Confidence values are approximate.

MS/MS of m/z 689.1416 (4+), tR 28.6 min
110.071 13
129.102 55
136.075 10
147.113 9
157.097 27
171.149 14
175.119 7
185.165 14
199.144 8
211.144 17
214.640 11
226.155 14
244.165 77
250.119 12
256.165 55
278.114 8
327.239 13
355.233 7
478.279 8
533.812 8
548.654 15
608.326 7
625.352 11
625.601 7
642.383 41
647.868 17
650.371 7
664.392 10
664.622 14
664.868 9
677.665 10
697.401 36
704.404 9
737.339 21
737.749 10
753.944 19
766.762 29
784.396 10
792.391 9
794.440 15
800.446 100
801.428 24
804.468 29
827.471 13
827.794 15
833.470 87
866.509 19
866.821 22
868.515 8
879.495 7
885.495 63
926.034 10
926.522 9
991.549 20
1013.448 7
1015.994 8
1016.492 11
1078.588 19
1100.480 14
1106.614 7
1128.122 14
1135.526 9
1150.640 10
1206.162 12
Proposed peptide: VGVVTSTKMDKTIVVEYVARVPHPK [99%]
Calculated mass: 2752.5310 Da; Matched intensity: 60%; Cleavages seen: 16 of 24; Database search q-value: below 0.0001; Neutral mass: 2752.537 Da; Order not shown by the fragments: T7-K8, K11-T12, V15-E16, Y17-V21, P22-H23
Peak labels: 110.071: immonium H; 129.102: a2; 136.075: immonium Y; 147.113: y1; 157.097: b2; 171.149: int. VV-28; 199.144: int. VV; 226.155: y2-18; 244.165: y2; 256.165: b3; 327.239: a4; 355.233: b4; 478.279: y4; 533.812: y9^2; 625.352: y22^4; 625.601: y22^4+i; 647.868: y11^2; 697.401: y12^2; 737.749: y19^3; 753.944: y13^2; 766.762: y20^3; 800.446: y21^3; 833.470: y22^3; 868.515: y15^2; 885.495: y24^3; 926.034: y16^2; 991.549: y17^2

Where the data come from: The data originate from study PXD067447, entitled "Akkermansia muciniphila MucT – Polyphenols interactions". Sample from Akkermansia muciniphila ATCC BAA-835. The digestion used trypsin. Recorded with HCD fragmentation (instrument: Orbitrap Exploris 480).